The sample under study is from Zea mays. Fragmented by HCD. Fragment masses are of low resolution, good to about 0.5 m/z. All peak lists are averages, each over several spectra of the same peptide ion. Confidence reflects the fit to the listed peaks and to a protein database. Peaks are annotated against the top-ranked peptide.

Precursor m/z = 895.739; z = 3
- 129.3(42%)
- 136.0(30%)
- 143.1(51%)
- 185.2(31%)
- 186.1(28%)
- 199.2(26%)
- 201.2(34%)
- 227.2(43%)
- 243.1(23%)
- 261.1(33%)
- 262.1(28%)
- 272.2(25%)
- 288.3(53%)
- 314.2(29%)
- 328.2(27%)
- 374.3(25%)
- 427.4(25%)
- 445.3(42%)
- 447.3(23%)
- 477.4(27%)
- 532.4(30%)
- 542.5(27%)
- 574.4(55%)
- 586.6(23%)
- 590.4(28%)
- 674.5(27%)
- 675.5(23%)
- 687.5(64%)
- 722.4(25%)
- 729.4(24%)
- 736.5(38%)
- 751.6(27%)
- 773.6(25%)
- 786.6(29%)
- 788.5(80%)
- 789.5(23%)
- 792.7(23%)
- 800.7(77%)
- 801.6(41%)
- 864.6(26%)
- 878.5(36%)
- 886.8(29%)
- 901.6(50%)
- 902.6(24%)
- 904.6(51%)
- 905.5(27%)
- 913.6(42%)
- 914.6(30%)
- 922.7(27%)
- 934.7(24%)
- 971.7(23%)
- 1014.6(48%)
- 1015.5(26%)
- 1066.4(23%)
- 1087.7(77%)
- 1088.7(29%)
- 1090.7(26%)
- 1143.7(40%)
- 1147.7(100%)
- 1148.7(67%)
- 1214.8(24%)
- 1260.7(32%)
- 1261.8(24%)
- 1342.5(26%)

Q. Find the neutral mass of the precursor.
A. 2684.195 Da, i.e. (m/z − 1.00728) × 3.

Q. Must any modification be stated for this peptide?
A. Yes, it is modified: carbamidomethylation on C3, carbamidomethylation on C4, oxidation on M5 and oxidation on M7.

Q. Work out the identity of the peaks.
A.
* 1147.7 = b20-H2O²⁺
* 800.7 = y7
* 687.5 = y6
* 574.4 = y5
* 143.1 = a2
* 1014.6 = y9
* 913.6 = y8
* 445.3 = y4
* 801.6 = y7 13C
* 1143.7 = y10
* 736.5 = b12²⁺
* 261.1 = y2
* 914.6 = y8 13C
* 886.8 = b15²⁺
* 1015.5 = y9 13C
* 1342.5 = b11
* 427.4 = y4-H2O
* 374.3 = y3
* 1214.8 = y11
* 934.7 = b16-H2O²⁺
* 1066.4 = b9
* 243.1 = y2-H2O

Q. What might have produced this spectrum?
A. AVC[Carbamidomethyl]C[Carbamidomethyl]M[Oxidation]HM[Oxidation]GSFEEAETLLLEALNK
Certainty: 99%
Also possible: none

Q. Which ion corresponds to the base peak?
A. Assignment for m/z 1147.7: b20-H2O²⁺, i.e. the first 20 residues (AVCCMHMGSFEEAETLLLEA), charge 2+ after loss of water.

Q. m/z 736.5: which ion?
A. The ion b12²⁺ gives the peak at m/z 736.5; it corresponds to the first 12 residues (AVCCMHMGSFEE), charge 2+.